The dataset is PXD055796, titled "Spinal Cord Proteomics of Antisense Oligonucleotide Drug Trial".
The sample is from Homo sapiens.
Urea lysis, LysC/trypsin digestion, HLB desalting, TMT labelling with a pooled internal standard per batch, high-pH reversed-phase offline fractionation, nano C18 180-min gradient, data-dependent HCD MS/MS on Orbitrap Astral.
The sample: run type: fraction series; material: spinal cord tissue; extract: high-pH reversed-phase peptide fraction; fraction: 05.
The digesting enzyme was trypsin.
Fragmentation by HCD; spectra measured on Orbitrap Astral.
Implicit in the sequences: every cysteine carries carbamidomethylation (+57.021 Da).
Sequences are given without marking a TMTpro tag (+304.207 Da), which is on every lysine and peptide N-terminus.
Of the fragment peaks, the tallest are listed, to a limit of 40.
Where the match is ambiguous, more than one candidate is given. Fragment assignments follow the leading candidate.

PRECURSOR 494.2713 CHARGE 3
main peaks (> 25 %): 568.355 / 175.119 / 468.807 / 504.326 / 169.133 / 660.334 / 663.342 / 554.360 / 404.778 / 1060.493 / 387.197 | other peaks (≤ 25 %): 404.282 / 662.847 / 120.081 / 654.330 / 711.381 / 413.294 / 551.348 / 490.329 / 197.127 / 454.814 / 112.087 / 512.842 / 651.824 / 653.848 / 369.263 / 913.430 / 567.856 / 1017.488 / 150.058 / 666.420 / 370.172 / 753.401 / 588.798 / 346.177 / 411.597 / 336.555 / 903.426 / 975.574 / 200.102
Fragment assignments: y1 = 175.12, y3 = 387.20, b1 = 404.28, b2 = 551.35, b3 = 711.38, b8^2+ = 653.85, y3-NH3 = 370.17, y5-NH3 = 654.33, y6-NH3 = 753.40, y7-NH3 = 913.43, y8-NH3 = 1060.49, imm R-NH3 = 112.09, imm F = 120.08
Call: VFCVQRPDR
Confidence: 0.99
Modifications: only the fixed ones
Formula: C58[13C]7H106N18[15N]2O17S
Intensity explained: 33%
Protein match: Angio-associated migratory cell protein (AAMP, Q13685)
Position in protein: 426-434
Organism: Homo sapiens
Measured neutral mass: 1479.792 Da
Order taken from the database: V4-R6, P7-D8